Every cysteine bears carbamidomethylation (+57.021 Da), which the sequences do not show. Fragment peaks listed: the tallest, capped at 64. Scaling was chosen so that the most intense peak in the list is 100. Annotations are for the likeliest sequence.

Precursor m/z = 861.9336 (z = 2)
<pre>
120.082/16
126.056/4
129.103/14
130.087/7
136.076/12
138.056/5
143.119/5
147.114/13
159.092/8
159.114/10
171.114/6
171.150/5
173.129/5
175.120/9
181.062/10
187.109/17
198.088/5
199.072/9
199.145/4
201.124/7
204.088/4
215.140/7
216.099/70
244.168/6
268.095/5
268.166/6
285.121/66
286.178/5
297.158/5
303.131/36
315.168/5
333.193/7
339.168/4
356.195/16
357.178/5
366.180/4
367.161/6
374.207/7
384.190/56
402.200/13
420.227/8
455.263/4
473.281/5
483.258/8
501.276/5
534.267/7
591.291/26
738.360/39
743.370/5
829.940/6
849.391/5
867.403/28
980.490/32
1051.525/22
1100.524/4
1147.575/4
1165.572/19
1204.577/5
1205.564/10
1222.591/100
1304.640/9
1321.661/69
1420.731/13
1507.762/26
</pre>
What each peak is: 147.114 [y1] | 333.193 [y2] | 420.227 [y3] | 534.267 [y4] | 591.291 [y5] | 738.360 [y6] | 867.403 [y7] | 980.490 [y8] | 1051.525 [y9] | 1165.572 [y10] | 1222.591 [y11] | 1321.661 [y12] | 1420.731 [y13] | 1507.762 [y14] | 216.099 [b2] | 303.131 [b3] | 402.200 [b4] | 743.370 [b8] | 129.103 [y1-H2O] | 130.087 [y1-NH3] | 849.391 [y7-H2O] | 1204.577 [y11-H2O] | 1205.564 [y11-NH3] | 1304.640 [y12-NH3] | 198.088 [b2-H2O] | 199.072 [b2-NH3] | 285.121 [b3-H2O] | 384.190 [b4-H2O] | 483.258 [b5-H2O] | 374.207 [a4] | 159.114 [int(SV-CO)] | 171.150 [int(VV-CO)] | 187.109 [int(SV)] | 199.145 [int(VV)] | 268.166 [int(SVV-H2O)] | 286.178 [int(SVV)] | 297.158 [int(QSV-H2O)] | 315.168 [int(QSV)] | 356.195 [int(GNAL)] | 120.082 [imm F] | 159.092 [imm W]
Match: SQSVVGNALEFGNSWK [0.99]
PTMs: none
Calculated monoisotopic mass: 1721.8373 Da
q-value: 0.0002
Observed mass: 1721.853 Da

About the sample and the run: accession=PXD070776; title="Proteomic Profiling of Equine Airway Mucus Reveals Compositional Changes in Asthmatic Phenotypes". The sample is from Equus caballus. The sample: material: airway mucus from bronchoalveolar lavage fluid; extract: Alcian Blue precipitated mucus pellet, FASP tryptic digest. The protein sample was treated with trypsin for digestion. Spectra from Q Exactive HF, fragmentation method HCD.